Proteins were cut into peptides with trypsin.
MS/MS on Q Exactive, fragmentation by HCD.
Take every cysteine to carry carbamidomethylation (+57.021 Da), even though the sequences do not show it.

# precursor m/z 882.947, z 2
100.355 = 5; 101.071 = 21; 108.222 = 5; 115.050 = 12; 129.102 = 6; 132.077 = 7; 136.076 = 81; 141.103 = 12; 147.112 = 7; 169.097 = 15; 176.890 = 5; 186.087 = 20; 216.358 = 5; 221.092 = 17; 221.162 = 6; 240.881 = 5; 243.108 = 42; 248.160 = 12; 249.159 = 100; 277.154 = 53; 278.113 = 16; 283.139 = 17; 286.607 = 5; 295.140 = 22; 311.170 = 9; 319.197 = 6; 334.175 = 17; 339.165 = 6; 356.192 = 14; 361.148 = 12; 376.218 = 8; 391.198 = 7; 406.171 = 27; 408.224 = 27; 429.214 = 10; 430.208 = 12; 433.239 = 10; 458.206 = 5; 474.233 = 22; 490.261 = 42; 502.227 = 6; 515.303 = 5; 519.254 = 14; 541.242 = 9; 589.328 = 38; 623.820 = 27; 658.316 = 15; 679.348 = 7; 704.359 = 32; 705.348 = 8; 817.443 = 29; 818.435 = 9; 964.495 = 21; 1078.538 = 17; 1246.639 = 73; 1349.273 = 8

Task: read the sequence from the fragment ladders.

A precursor at m/z 882.947 with charge 2+ means a neutral mass of 1763.879 Da.

y ions: C-terminus first, starting mass water plus a proton (19.018):
y1 147.112: +128.094 = K
y2 248.160: +101.048 = T
y3 319.197: +71.037 = A
y4 376.218: +57.021 = G
y5 433.239: +57.021 = G
y6 490.261: +57.022 = G
y7 589.328: +99.067 = V
y8 704.359: +115.031 = D
y9 817.443: +113.084 = L/I
y10 964.495: +147.052 = F
y11 1078.538: +114.043 = N
y13 1246.639: +168.101 = a gap consistent with A + P
Going from the last y ion to the whole peptide (MH+): 518.25 = residues left unassigned

Stepping through the b ions from the N-terminus, beginning from a proton (1.007):
b2 277.154: +276.147 = a gap consistent with L/I + Y
b3 334.175: +57.021 = G
b4 391.198: +57.023 = G
b5 519.254: +128.056 = Q

What the steps support is <276.147>GGQ<168.101>NFLDVGGGATK; they leave the rest open. Any L could be I.

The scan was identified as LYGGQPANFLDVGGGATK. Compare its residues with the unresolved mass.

276.147: LY, 276.147 by calculation
168.101: PA, 168.090 by calculation
The peptide's calculated mass is 1763.884 Da.

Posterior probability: 0.99
Ion assignments: 147.112 y1, 248.160 y2, 319.197 y3, 376.218 y4, 433.239 y5, 490.261 y6, 589.328 y7, 704.359 y8, 817.443 y9, 964.495 y10, 1078.538 y11, 1246.639 y13, 623.820 y13 2+, 277.154 b2, 334.175 b3, 391.198 b4, 519.254 b5, 129.102 y1-H2O, 679.348 y14-NH3 2+, 502.227 b5-NH3, 249.159 a2, 115.050 int(GG), 141.103 int(PA-CO), 169.097 int(PA), 186.087 int(GQ), 221.092 int(YG), 243.108 int(GGQ), 278.113 int(YGG), 283.139 int(GQP), 406.171 int(YGGQ), 430.208 int(PANF), 658.316 int(PANFLD), 101.071 imm(Q), 136.076 imm(Y)